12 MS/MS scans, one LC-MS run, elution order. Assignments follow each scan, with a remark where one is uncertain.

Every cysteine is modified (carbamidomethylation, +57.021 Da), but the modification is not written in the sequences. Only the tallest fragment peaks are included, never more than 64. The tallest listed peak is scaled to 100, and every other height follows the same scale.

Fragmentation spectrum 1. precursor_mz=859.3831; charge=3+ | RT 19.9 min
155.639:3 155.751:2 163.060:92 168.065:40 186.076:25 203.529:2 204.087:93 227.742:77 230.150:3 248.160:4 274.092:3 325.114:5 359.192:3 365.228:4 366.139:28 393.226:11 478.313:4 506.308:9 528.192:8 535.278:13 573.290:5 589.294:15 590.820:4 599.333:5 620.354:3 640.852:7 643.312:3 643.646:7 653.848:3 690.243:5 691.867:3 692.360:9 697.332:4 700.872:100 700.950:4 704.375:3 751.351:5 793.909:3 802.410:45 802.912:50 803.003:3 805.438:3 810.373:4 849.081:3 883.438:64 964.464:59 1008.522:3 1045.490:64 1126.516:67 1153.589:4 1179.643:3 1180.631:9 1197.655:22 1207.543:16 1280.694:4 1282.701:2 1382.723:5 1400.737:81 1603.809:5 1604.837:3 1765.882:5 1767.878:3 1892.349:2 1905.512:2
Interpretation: VGVHIN(HexNAc2Hex6)TTQTK (prob. 90%)
Peak annotations: HexNAc-2H2O oxonium 168.065; HexNAc-H2O oxonium 186.076; HexNAc oxonium 204.087; y2-H2O 230.150; y2 248.160; y3-NH3 359.192; a4 365.228; HexHexNAc oxonium 366.139; b4 393.226; a5 478.313; b5 506.308; Hex2HexNAc oxonium 528.192; Y2+++ 535.278; Y3+++ 589.294; Y0++ 599.333; b6 620.354; Y4+++ 643.312; Y4+++ isotope 643.646; y6 692.360; Y5+++ 697.332; Y1++ 700.872; b7-NH3 704.375; Y2++ 802.410; Y2++ isotope 802.912; y7 805.438; Y3++ 883.438; Y4++ 964.464; Y5++ 1045.490; Y0 1197.655; Y1 1400.737; Y2 1603.809; Y3 1765.882

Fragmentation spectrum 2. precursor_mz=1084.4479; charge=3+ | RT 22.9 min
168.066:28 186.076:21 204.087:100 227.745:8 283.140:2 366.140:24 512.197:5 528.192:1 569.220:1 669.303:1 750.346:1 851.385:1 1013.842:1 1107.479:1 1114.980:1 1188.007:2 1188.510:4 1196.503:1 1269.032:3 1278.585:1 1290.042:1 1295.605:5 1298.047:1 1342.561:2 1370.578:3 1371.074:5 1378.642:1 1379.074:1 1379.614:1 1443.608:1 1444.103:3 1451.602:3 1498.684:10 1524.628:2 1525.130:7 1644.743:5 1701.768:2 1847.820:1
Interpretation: no reliable match

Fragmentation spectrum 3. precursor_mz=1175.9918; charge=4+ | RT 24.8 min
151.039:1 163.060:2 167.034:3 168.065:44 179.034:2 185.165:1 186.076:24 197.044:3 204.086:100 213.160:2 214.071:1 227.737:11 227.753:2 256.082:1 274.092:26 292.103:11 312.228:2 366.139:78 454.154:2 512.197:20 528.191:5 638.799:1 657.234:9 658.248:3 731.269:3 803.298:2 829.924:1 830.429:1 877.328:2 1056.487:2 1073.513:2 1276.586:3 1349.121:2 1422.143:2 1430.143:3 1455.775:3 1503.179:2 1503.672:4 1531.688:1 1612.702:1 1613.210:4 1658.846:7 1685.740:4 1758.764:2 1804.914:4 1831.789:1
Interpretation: VLVAPPSEEAN(HexNAc6Hex8Fuc1NeuAc2)TTK as its M+2 isotope (prob. 90%)
Peak annotations: HexNAc-2H2O oxonium 168.065; a2 185.165; HexNAc-H2O oxonium 186.076; HexNAc oxonium 204.086; b2 213.160; NeuAc-H2O oxonium 274.092; NeuAc oxonium 292.103; b3 312.228; HexHexNAc oxonium 366.139; HexHexNAcFuc oxonium 512.197; Hex2HexNAc oxonium 528.191; HexHexNAcNeuAc oxonium 657.234; Y1++ 829.924; Y1++ isotope 830.429; y10-NH3 1056.487; y10 1073.513; Y0 1455.775; Y1 1658.846; Y1+Fuc 1804.914

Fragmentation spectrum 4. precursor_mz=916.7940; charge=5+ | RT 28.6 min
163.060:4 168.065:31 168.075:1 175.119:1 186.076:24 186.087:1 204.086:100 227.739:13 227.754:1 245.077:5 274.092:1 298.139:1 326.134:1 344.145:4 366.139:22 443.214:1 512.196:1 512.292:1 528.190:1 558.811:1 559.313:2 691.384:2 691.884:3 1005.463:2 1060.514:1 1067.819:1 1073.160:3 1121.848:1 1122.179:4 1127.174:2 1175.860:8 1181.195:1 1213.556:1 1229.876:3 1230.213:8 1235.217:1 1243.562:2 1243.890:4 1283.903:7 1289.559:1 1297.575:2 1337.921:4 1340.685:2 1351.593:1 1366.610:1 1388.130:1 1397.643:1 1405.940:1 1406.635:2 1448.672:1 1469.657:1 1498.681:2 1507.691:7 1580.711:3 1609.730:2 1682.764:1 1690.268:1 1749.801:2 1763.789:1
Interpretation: EDVVFTCQVEHDSQPAITEN(HexNAc4Hex5Fuc1)HTVR (prob. 90%)
Peak annotations: HexNAc-2H2O oxonium 168.065; y1 175.119; HexNAc-H2O oxonium 186.076; HexNAc oxonium 204.086; b2 245.077; b3-H2O 326.134; b3 344.145; HexHexNAc oxonium 366.139; b4 443.214; HexHexNAcFuc oxonium 512.196; y4 512.292; Hex2HexNAc oxonium 528.190; Y1+++ 1005.463; Y2+++ 1073.160; Y2+Fuc+++ 1121.848; Y2+Fuc+++ isotope 1122.179; Y3+++ 1127.174; Y4+++ 1181.195; Y5+++ 1235.217; Y1++ 1507.691; Y1+Fuc++ 1580.711; Y3++ 1690.268

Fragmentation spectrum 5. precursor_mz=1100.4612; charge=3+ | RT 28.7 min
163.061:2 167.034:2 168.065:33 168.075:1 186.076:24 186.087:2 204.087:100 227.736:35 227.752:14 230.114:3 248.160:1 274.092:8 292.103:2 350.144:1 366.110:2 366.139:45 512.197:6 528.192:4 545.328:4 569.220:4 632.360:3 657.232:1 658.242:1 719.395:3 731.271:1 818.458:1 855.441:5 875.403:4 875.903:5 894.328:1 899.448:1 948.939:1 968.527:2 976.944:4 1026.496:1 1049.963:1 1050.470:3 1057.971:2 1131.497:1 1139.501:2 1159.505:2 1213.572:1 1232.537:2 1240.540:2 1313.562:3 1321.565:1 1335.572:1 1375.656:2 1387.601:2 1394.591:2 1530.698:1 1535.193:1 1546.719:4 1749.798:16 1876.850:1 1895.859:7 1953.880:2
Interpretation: GNYSCFVSSPSITK carrying about 1753 Da of N-glycan of unsettled composition (prob. 90%)
Peak annotations: HexNAc-2H2O oxonium 168.065; HexNAc-H2O oxonium 186.076; HexNAc oxonium 204.087; y2 248.160; HexHexNAc oxonium 366.139; HexHexNAcFuc oxonium 512.197; Hex2HexNAc oxonium 528.192; y5 545.328; y6 632.360; y7 719.395; y8 818.458; Y1++ 875.403; Y1++ isotope 875.903; Y2++ 976.944; Y2+Fuc++ 1049.963; Y3++ 1057.971; y12 1375.656; Y0 1546.719; Y1 1749.798; Y1+Fuc 1895.859

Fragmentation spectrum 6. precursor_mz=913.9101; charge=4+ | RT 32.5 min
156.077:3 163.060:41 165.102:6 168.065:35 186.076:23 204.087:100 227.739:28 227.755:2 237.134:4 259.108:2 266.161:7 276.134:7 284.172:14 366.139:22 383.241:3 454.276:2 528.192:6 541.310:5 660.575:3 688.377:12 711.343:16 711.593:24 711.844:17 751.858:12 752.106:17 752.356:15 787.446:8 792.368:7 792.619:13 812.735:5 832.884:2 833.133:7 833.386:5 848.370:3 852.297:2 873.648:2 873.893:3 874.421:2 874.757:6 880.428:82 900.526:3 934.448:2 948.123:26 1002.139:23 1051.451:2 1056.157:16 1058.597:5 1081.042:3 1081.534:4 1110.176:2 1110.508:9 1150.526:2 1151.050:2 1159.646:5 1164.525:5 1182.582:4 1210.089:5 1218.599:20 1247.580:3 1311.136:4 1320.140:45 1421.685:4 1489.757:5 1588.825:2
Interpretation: FQN(HexNAc2Hex5)SSFHVNSETGTLVFSAVHK (prob. 90%)
Peak annotations: HexNAc-2H2O oxonium 168.065; HexNAc-H2O oxonium 186.076; HexNAc oxonium 204.087; internal HV 237.134; b2-NH3 259.108; y2-H2O 266.161; b2 276.134; y2 284.172; HexHexNAc oxonium 366.139; y3 383.241; y4 454.276; Hex2HexNAc oxonium 528.192; y5 541.310; Y1++++ 660.575; y6 688.377; Y2++++ 711.343; Y2++++ isotope 711.593; Y2++++ 2nd isotope 711.844; Y3++++ 751.858; Y3++++ isotope 752.106; Y3++++ 2nd isotope 752.356; y7 787.446; Y4++++ 792.368; Y4++++ isotope 792.619; Y0+++ 812.735; Y5++++ 832.884; Y5++++ isotope 833.133; Y5++++ 2nd isotope 833.386; b7 848.370; Y1+++ 880.428; y8 900.526; Y2+++ 948.123; Y3+++ 1002.139; Y4+++ 1056.157; y10 1058.597; y20++ 1081.042; y20++ isotope 1081.534; Y5+++ 1110.176; Y5+++ isotope 1110.508; y11 1159.646; Y0++ 1218.599; Y1++ 1320.140; Y2++ 1421.685; y14 1489.757; y15 1588.825

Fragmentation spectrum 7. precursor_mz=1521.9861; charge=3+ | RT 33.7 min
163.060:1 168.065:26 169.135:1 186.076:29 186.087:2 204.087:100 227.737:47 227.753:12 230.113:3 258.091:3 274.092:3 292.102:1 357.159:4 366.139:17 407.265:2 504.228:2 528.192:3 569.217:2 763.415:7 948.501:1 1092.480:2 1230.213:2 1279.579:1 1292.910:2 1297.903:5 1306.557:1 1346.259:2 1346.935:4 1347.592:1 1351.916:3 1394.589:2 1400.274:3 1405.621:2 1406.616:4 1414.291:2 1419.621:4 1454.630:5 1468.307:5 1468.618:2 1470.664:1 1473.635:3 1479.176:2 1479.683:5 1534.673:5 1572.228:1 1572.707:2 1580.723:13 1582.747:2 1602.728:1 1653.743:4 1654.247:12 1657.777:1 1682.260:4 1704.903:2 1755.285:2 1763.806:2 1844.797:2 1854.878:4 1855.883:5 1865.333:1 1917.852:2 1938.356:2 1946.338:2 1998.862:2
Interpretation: TQLGNCSGIGDPTHYGYSTGQPCVFIK plus an N-glycan near 1607 Da; its composition is open (prob. 90%)
Peak annotations: HexNAc-2H2O oxonium 168.065; HexNAc-H2O oxonium 186.076; internal GQ 186.087; HexNAc oxonium 204.087; b2 230.113; internal PC 258.091; internal PCV 357.159; HexHexNAc oxonium 366.139; y3 407.265; internal PCVF 504.228; Hex2HexNAc oxonium 528.192; y6 763.415; y8 948.501; y23++ 1279.579; Y0++ 1479.176; Y0++ isotope 1479.683; Y1++ 1580.723; Y1+Fuc++ 1653.743; Y1+Fuc++ isotope 1654.247; Y2++ 1682.260; Y2+Fuc++ 1755.285; y16 1854.878; y16 isotope 1855.883

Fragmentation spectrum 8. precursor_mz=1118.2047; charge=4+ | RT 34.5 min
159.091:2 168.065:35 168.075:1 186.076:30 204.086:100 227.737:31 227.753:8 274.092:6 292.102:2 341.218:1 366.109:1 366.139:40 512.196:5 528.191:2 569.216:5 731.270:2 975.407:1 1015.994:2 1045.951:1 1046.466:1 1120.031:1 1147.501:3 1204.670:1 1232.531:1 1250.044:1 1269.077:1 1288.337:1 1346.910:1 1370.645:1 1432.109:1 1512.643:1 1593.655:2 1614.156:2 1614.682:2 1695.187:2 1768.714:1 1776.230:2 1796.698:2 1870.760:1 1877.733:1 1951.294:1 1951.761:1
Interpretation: unknown

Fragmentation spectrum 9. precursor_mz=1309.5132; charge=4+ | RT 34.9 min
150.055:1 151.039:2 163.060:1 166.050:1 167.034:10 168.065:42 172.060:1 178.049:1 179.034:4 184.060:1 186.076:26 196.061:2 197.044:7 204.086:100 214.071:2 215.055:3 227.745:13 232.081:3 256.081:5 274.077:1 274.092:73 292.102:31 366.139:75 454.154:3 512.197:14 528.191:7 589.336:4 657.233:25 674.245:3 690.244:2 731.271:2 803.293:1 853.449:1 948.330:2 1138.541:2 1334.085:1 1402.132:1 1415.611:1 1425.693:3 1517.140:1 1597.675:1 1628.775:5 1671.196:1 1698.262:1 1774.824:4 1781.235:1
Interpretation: unknown

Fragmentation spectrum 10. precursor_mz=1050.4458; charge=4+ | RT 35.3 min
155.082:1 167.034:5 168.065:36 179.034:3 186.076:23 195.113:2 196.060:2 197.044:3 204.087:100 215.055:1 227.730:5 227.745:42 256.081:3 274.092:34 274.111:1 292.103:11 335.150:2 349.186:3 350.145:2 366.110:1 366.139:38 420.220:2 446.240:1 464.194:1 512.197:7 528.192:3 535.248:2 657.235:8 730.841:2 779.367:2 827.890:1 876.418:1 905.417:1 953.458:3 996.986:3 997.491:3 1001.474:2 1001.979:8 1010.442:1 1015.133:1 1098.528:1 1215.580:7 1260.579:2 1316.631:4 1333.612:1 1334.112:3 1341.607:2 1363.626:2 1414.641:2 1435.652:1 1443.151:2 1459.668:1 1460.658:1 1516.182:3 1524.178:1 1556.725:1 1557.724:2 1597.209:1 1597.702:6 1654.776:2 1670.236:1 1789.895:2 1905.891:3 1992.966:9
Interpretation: FLNVTPNVEVNVECR carrying about 2409 Da of N-glycan of unsettled composition (prob. 90%)
Peak annotations: HexNAc-2H2O oxonium 168.065; HexNAc-H2O oxonium 186.076; HexNAc oxonium 204.087; NeuAc-H2O oxonium 274.092; NeuAc oxonium 292.103; y2 335.150; HexHexNAc oxonium 366.139; y3 464.194; HexHexNAcFuc oxonium 512.197; Hex2HexNAc oxonium 528.192; HexHexNAcNeuAc oxonium 657.235; y7 905.417; Y1++ 996.986; Y1++ isotope 997.491; Y2++ 1098.528; y10 1215.580; Y4++ 1260.579; y11 1316.631; Y5++ 1341.607; Y0 1789.895; Y1 1992.966

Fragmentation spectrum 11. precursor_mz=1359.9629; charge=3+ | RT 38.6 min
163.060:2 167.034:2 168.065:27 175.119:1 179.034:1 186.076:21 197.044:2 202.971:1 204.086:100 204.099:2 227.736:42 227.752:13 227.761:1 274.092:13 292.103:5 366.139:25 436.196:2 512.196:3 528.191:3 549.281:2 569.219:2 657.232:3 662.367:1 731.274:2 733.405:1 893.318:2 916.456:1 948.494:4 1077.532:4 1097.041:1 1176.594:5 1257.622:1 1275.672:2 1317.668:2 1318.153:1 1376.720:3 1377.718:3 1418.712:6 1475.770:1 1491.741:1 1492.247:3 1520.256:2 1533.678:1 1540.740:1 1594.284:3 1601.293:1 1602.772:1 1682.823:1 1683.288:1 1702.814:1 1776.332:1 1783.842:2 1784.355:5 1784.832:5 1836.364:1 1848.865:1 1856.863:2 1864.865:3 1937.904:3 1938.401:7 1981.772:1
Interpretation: GSQGQFPLTQNVTVVEGGTAILTCR with an N-glycan of about 1445 Da, composition not settled (prob. 90%)
Peak annotations: HexNAc-2H2O oxonium 168.065; y1 175.119; HexNAc-H2O oxonium 186.076; HexNAc oxonium 204.086; HexHexNAc oxonium 366.139; y3 436.196; HexHexNAcFuc oxonium 512.196; Hex2HexNAc oxonium 528.191; y4 549.281; y5 662.367; y6 733.405; b9 916.456; y9 948.494; y10 1077.532; y11 1176.594; b12 1257.622; y12 1275.672; y13 1376.720; y13 isotope 1377.718; Y1++ 1418.712; y14 1475.770; Y1+Fuc++ 1491.741; Y1+Fuc++ isotope 1492.247; Y2++ 1520.256; Y3++ 1601.293

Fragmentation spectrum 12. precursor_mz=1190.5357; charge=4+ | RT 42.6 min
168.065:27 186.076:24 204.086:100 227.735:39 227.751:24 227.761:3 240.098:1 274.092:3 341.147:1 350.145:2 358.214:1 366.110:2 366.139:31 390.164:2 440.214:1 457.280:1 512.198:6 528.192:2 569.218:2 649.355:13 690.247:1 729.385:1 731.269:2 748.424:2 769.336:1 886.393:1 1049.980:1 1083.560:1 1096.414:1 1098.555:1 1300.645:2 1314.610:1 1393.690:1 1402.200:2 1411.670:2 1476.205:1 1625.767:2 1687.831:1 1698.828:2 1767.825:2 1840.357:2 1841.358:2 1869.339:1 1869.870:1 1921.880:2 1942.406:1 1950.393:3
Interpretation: no peptide assigned

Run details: Protease used: trypsin. Peptide fragmentation: HCD.